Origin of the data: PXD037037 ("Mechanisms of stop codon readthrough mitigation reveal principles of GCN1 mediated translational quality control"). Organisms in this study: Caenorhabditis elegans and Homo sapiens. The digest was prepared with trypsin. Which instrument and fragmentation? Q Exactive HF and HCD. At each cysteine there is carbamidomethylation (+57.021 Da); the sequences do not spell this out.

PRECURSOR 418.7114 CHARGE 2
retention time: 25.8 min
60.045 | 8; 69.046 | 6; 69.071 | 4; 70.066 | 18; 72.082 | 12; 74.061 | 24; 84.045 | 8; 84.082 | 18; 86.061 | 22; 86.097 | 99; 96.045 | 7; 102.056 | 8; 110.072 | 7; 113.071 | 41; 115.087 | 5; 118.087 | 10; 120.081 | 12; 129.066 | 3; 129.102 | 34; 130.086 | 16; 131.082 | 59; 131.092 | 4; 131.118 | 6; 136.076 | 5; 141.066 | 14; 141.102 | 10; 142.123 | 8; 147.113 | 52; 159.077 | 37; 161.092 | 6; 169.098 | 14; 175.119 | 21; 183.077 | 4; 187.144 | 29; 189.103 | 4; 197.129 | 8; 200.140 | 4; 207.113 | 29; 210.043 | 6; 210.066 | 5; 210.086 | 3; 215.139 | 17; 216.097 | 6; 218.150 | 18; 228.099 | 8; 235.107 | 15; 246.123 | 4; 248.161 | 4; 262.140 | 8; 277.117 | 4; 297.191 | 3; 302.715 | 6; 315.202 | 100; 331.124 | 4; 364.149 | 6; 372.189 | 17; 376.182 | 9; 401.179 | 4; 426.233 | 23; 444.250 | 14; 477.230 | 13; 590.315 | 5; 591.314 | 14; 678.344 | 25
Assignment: GTSFEPAK
Conf.: 0.99
Alternatives: none found
Modified residues: none; Formula: C37H57N9O13; Precursor mass error: +0.8 ppm; Matched intensity: 58%; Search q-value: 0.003; Order not shown by the fragments: G1-T2
What each peak is:
60.045 | 8 (imm S); 69.046 | 6 (unknown); 69.071 | 4 (unknown); 70.066 | 18 (imm P); 72.082 | 12 (unknown); 74.061 | 24 (imm T); 84.045 | 8 (imm E-18); 84.082 | 18 (imm K-17); 86.061 | 22 (unknown); 86.097 | 99 (unknown); 96.045 | 7 (unknown); 102.056 | 8 (imm E); 110.072 | 7 (unknown); 113.071 | 41 (unknown); 115.087 | 5 (unknown); 118.087 | 10 (unknown); 120.081 | 12 (imm F); 129.066 | 3 (unknown); 129.102 | 34 (y1-18); 130.086 | 16 (y1-17); 131.082 | 59 (a2); 131.092 | 4 (unknown); 131.118 | 6 (unknown); 136.076 | 5 (unknown); 141.066 | 14 (b2-18); 141.102 | 10 (int PA-28); 142.123 | 8 (unknown); 147.113 | 52 (y1); 159.077 | 37 (b2); 161.092 | 6 (unknown); 169.098 | 14 (int PA); 175.119 | 21 (unknown); 183.077 | 4 (unknown); 187.144 | 29 (unknown); 189.103 | 4 (unknown); 197.129 | 8 (unknown); 200.140 | 4 (y2-18); 207.113 | 29 (int SF-28); 210.043 | 6 (unknown); 210.066 | 5 (unknown); 210.086 | 3 (unknown); 215.139 | 17 (unknown); 216.097 | 6 (unknown); 218.150 | 18 (y2); 228.099 | 8 (b3-18); 235.107 | 15 (int SF); 246.123 | 4 (unknown); 248.161 | 4 (unknown); 262.140 | 8 (unknown); 277.117 | 4 (int FE); 297.191 | 3 (y3-18); 302.715 | 6 (unknown); 315.202 | 100 (y3); 331.124 | 4 (unknown); 364.149 | 6 (int SFE); 372.189 | 17 (unknown); 376.182 | 9 (unknown); 401.179 | 4 (unknown); 426.233 | 23 (y4-18); 444.250 | 14 (y4); 477.230 | 13 (unknown); 590.315 | 5 (unknown); 591.314 | 14 (y5); 678.344 | 25 (y6)